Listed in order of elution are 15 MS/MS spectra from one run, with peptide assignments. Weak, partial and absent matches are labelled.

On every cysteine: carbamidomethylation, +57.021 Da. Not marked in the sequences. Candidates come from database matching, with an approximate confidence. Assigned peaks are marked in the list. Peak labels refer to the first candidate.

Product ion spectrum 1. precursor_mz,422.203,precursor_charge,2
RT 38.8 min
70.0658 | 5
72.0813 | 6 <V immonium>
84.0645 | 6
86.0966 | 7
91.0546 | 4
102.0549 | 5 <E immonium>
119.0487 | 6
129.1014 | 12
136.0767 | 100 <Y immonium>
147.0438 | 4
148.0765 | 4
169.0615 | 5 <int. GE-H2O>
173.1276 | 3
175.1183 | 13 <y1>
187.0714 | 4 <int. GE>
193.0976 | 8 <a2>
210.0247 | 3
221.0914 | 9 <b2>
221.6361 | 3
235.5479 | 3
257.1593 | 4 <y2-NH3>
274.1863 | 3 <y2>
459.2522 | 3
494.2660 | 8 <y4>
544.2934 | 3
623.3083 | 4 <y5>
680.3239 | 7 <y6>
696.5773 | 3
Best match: YGEGYVR
Certainty: near certain
Competing matches: -
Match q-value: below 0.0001 | Source protein: Aminotransferase (araT, A0A0H2ZP06)

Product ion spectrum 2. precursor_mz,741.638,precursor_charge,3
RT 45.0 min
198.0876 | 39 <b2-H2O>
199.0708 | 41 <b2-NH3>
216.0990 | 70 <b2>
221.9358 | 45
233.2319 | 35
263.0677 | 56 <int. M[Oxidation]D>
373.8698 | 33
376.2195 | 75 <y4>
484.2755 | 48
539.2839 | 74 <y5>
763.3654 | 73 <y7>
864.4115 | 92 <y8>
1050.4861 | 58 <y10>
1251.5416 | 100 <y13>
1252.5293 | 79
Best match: TNM[Oxidation]DEFAM[Oxidation]GGSGETSHYGATK
Certainty: very likely
Competing matches: -
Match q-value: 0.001 | Source protein: Glutamyl-tRNA(Gln) amidotransferase subunit A (gatA, Q04M41)

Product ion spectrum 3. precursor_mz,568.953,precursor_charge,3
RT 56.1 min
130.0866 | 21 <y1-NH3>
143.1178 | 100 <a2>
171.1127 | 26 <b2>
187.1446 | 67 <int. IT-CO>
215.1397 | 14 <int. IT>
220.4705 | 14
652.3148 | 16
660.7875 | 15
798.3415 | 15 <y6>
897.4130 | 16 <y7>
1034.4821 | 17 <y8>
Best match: GITINTAHVEYETEK
Certainty: very likely
Competing matches: -
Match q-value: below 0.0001 | Source protein: Elongation factor Tu (tuf, Q04N79)

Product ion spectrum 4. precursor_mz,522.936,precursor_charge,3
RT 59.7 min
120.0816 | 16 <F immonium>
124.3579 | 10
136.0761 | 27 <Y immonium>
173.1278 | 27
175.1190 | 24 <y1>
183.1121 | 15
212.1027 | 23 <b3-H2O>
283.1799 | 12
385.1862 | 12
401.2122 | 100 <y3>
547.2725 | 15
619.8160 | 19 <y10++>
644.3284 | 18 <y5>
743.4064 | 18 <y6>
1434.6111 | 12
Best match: GATVFGYQVKDPER
Certainty: very likely
Competing matches: -
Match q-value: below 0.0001 | Source protein: Glucose-1-phosphate thymidylyltransferase (cps2L, Q9ZIH6)

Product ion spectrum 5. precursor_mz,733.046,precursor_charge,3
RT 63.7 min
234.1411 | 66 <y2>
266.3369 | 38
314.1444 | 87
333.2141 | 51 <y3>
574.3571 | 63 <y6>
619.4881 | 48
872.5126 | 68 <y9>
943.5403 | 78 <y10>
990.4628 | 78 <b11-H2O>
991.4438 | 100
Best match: AVVHGDVEGGSVM[Oxidation]AGQIAGLVSK
Certainty: toss-up
Competing matches: -

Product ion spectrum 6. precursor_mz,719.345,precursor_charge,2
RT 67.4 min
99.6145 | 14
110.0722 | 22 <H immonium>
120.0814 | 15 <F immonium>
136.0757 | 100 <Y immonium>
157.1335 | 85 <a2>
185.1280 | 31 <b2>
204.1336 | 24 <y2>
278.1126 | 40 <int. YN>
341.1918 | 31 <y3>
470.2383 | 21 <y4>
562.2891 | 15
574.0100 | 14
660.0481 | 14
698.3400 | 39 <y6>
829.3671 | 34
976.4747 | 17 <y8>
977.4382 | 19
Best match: AIYNFMLDEHGK
Certainty: near certain
Competing matches: -
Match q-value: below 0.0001 | Source protein: Serine--tRNA ligase (serS, Q04M63)

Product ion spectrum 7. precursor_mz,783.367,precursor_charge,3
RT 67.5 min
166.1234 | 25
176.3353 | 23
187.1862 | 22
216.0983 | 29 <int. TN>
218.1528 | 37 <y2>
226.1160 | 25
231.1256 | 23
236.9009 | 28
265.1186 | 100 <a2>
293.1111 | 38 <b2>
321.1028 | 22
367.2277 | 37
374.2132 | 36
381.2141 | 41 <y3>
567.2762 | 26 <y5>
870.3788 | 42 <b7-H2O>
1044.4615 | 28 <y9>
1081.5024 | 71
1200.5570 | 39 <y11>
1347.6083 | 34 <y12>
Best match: YEDTNKHLFGVDFTNADYAK
Certainty: very likely
Competing matches: -
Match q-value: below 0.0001 | Source protein: Pyruvate oxidase (spxB, Q54970)

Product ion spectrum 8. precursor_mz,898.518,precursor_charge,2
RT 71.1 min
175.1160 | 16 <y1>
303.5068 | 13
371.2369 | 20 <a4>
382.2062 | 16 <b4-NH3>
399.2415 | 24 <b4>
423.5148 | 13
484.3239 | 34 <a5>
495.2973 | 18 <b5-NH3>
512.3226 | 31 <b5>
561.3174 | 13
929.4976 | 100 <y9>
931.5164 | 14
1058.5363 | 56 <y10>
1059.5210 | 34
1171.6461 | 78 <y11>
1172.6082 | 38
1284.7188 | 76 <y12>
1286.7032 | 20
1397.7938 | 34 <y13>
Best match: KGNVILLEPTVAEAVSR
Certainty: very likely
Competing matches: -
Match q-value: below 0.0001 | Source protein: Arginine--tRNA ligase (argS, Q04I94)

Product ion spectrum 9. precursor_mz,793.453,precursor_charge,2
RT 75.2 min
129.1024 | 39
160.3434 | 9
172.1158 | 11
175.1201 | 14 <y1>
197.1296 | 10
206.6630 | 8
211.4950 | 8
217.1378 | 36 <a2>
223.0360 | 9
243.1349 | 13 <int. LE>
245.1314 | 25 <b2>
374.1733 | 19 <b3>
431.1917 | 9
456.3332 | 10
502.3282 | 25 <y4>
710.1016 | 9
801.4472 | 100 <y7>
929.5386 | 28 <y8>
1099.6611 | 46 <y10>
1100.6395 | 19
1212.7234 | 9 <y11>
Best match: MLELGLKPSDILTR
Certainty: near certain
Competing matches: -
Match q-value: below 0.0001 | Source protein: Dihydroxy-acid dehydratase (ilvD, Q04I44)

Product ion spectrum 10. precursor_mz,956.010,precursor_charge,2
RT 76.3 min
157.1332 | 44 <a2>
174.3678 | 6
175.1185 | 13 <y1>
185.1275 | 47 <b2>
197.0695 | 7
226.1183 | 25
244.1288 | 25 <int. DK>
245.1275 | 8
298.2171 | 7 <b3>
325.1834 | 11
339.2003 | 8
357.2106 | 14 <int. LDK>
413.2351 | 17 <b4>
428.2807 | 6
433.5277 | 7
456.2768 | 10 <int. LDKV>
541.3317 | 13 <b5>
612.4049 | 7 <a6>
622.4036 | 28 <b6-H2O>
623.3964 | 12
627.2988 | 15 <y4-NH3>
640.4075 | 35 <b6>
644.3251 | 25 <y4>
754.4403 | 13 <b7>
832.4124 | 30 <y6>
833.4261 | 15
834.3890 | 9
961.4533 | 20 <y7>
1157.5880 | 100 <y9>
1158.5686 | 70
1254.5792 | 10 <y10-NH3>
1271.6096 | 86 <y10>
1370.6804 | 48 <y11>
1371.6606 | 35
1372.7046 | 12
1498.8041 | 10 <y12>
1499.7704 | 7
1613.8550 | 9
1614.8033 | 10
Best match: AILDKVNPVESTPWWR
Certainty: near certain
Competing matches: -
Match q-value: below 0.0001 | Source protein: Pyruvate oxidase (spxB, Q54970)

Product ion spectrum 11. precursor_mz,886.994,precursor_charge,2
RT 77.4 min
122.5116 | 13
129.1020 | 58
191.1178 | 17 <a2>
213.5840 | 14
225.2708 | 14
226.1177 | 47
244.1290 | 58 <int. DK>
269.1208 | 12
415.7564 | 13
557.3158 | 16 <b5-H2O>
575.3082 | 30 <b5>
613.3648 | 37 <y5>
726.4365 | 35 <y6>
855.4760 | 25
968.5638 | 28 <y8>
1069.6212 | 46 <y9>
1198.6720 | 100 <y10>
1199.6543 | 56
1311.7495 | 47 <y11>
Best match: AFDKIETLELPVIER
Certainty: very likely
Competing matches: -
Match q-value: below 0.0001 | Source protein: FeS assembly protein SufD (sufD, A0A0H2ZMP6)

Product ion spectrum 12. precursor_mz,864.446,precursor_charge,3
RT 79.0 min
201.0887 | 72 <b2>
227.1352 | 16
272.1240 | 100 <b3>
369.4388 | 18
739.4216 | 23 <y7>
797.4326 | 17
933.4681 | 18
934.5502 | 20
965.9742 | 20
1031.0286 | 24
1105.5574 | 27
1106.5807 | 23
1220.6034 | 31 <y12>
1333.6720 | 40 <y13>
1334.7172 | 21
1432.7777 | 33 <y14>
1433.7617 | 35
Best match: AEALFEAGADAIVIDTAHGHSAGVLR
Certainty: toss-up
Competing matches: -

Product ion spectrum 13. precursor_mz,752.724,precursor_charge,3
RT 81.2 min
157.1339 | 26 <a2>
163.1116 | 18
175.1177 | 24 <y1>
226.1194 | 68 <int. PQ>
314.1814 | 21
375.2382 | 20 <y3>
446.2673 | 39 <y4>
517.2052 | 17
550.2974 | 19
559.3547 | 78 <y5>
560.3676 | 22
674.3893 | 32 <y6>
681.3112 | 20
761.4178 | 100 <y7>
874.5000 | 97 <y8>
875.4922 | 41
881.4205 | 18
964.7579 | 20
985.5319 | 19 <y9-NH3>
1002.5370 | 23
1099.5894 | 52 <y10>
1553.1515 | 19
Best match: LAEYKEFFEPQLSDLALSR
Certainty: very likely
Competing matches: -
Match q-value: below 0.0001 | Source protein: Aminopeptidase (pepN, A0A0H2ZN13)

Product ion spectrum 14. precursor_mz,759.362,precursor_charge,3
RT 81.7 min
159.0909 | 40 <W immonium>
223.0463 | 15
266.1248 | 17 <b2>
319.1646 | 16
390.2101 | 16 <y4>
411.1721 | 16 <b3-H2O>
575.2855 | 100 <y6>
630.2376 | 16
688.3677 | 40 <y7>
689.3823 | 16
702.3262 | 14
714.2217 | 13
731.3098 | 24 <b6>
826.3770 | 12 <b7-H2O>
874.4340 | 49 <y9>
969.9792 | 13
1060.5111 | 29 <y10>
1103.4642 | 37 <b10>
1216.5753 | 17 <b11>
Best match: HQYSNTIGSDLWDALGQASGR
Certainty: very likely
Competing matches: -
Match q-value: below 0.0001 | Source protein: Aminopeptidase (pepN, A0A0H2ZN13)

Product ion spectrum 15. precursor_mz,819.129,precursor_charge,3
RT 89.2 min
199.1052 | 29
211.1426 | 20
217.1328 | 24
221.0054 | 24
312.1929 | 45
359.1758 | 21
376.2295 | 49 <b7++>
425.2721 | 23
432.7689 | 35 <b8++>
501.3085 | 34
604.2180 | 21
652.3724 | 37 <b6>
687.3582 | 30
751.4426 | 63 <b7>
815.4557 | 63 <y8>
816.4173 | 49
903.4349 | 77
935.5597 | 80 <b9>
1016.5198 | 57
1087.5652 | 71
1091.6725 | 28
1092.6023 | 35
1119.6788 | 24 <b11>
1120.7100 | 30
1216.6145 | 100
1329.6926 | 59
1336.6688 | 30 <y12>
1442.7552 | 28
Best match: REPVGIVLAIAPFNYPVNLSASK
Certainty: very likely
Competing matches: -
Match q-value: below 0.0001 | Source protein: NADP-dependent glyceraldehyde-3-phosphate dehydrogenase (gapN, A0A0H2ZNN4)

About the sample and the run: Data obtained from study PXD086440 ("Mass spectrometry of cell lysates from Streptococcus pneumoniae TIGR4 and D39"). Species listed for the study: Streptococcus pneumoniae TIGR4 and Streptococcus pneumoniae D39. The sample: strain: D39; genotype: wild type; material: cell lysate; extract: size-exclusion fractions 4-5, >10 kDa, SDS-PAGE band. Protease used: trypsin. MS/MS acquired on Q Exactive HF.